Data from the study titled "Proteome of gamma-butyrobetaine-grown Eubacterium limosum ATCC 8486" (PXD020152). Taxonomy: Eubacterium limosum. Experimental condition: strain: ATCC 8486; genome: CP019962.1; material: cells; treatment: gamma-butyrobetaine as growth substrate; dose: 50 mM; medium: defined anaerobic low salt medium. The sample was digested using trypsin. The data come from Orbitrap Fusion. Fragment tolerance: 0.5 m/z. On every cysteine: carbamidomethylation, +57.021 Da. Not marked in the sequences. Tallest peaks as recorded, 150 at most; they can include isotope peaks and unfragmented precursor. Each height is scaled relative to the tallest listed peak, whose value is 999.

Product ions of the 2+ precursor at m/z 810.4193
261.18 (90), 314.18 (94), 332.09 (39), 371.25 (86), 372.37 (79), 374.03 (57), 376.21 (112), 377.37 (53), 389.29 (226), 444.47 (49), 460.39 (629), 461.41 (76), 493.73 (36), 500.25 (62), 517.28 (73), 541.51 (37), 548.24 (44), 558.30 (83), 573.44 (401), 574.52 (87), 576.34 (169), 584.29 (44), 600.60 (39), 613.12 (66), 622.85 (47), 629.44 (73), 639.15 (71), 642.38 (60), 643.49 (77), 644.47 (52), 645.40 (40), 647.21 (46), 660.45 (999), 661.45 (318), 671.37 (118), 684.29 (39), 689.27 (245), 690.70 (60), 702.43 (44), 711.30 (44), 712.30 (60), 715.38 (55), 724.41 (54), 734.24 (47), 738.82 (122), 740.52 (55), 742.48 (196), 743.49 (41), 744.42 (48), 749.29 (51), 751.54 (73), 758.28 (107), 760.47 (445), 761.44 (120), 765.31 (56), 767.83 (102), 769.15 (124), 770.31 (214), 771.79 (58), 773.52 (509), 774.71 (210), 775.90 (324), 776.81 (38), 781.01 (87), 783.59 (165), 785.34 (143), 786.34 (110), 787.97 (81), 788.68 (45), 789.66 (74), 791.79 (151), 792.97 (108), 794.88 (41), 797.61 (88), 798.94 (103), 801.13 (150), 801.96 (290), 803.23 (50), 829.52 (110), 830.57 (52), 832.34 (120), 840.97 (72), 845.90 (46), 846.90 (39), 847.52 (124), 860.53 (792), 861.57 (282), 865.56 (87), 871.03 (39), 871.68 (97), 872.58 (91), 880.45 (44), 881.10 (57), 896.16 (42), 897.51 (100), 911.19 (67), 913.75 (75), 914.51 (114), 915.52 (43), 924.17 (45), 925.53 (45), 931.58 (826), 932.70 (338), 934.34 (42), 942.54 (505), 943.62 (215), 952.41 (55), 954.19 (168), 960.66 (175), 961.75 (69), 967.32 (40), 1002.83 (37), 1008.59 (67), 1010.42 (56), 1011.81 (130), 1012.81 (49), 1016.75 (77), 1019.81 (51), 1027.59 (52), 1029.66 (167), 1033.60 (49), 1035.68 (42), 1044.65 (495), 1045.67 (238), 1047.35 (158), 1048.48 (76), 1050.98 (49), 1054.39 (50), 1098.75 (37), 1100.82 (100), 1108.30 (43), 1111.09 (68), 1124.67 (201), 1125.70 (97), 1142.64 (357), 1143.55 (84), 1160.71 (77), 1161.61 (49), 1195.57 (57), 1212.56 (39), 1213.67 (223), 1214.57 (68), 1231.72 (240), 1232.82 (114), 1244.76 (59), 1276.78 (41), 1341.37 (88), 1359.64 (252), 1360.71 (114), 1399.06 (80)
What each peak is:
  389.29 y3
  460.39 y4
  573.44 y5
  660.45 y6
  773.52 y7
  860.53 y8
  931.58 y9
  1044.65 y10
  1244.76 y12
  376.21 b3
  576.34 b5
  689.27 b6
  760.47 b7
  847.52 b8
  960.66 b9
  1160.71 b11
  1231.72 b12
  371.25 y3-18
  642.38 y6-18
  914.51 y9-17
  1027.59 y10-17
  558.30 b5-18
  671.37 b6-18
  742.48 b7-18
  829.52 b8-18
  942.54 b9-18
  1142.64 b11-18
  1213.67 b12-18
  548.24 a5
  261.18 b2 or y2
  1359.64 b13 or y13
  461.41 y4 M+1
  574.52 y5 M+1
  661.45 y6 M+1
  743.49 b7-18 M+1
  761.44 b7 M+1
  774.71 y7 M+1
  830.57 b8-18 M+1
  861.57 y8 M+1
  915.52 y9-17 M+1
  932.70 y9 M+1
  943.62 b9-18 M+1
  961.75 b9 M+1
  1045.67 y10 M+1
  1143.55 b11-18 M+1
  1161.61 b11 M+1
  1214.57 b12-18 M+1
  1232.82 b12 M+1
Proposed peptide: MEDSLLASISIAQNK - 99%
Modifications: none; Calculated monoisotopic mass: 1618.8236 Da; Error: +0.3 ppm; Share of listed intensity explained: 58%; From protein: DNA polymerase III subunit delta (B2M23_15980, A0AAC9QWA2); Taxon: Eubacterium limosum; Neutral mass: 1618.824 Da; Order not shown by the fragments: M1-D3, S4-L5, Q13-K15